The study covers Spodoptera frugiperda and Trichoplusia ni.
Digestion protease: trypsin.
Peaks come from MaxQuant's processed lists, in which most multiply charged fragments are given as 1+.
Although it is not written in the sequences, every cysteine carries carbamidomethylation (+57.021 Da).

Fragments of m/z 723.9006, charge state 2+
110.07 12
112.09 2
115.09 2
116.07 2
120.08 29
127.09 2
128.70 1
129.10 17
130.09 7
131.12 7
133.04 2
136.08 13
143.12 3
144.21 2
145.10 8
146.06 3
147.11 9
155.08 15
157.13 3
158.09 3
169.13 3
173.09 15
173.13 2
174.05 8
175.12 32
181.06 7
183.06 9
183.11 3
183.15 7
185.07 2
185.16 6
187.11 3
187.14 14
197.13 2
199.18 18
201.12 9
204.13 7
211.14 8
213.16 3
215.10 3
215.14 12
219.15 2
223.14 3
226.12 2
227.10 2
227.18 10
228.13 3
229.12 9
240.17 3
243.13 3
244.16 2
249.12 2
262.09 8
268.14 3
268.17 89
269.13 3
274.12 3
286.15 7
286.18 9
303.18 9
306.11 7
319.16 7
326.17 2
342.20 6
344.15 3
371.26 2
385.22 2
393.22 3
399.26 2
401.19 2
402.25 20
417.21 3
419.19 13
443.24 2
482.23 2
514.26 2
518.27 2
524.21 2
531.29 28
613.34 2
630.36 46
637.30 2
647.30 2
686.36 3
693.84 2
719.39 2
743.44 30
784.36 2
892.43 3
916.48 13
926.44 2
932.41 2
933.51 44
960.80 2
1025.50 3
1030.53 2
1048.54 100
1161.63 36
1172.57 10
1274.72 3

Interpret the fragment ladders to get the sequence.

At charge 2+, a precursor m/z of 723.9006 gives a neutral mass of 1445.787 Da.

Reading from the C-terminal end, the y series starts at water plus a proton (19.018):
y1 175.12: +156.10 = R
y2 303.18: +128.06 = Q
y3 402.25: +99.07 = V
y4 531.29: +129.04 = E
y5 630.36: +99.07 = V
y6 743.44: +113.08 = L/I
y7 933.51: +190.07 = W(+3.99)
y8 1048.54: +115.03 = D
y9 1161.63: +113.09 = L/I
y10 1274.72: +113.09 = L/I
Difference between MH+ and the last y ion: 172.07 = possibly A + T

The b ions, taken from the N-terminus, build up from a proton (1.007):
b2 173.09: +172.08 = possibly A + T
b3 286.18: +113.09 = L/I
b4 399.26: +113.08 = L/I

That gives (172.08 Da)LLDW[Trp->Kynurenin]LVEVQR; these steps do not settle the rest. Read L as L or I.

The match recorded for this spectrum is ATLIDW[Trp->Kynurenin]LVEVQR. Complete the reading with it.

AT weighs 172.085, for the gap of 172.08.
Whole peptide: calculated 1445.788 Da, measured 1445.787.

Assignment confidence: 90%
Assignments: y1+ = 175.12 | y2+ = 303.18 | y3+ = 402.25 | y4+ = 531.29 | y5+ = 630.36 | y6+ = 743.44 | y7+ = 933.51 | y8+ = 1048.54 | y9+ = 1161.63 | y10+ = 1274.72 | b2+ = 173.09 | b3+ = 286.18 | b4+ = 399.26 | y1-NH3+ = 158.09 | y2-NH3+ = 286.15 | y3-NH3+ = 385.22 | y4-NH3+ = 514.26 | y5-NH3+ = 613.34 | y7-NH3+ = 916.48 | y8-H2O+ = 1030.53 | b2-H2O+ = 155.08 | b3-H2O+ = 268.17 | b6-H2O+ = 686.36 | a2+ = 145.10 | a4+ = 371.26 | int(LV-CO) = 185.16 | int(TL-CO) = 187.14 | int(TL-H2O) = 197.13 | int(LI-CO) = 199.18 | int(ID-CO) = 201.12 | int(LV) = 213.16 | int(TL) = 215.14 | int(LI) = 227.18 | int(VQ) = 228.13 | int(ID) = 229.12 | int(DW[Trp->Kynurenin]) = 306.11 | int(IDW[Trp->Kynurenin]) = 419.19 | immonium R-NH3 = 112.09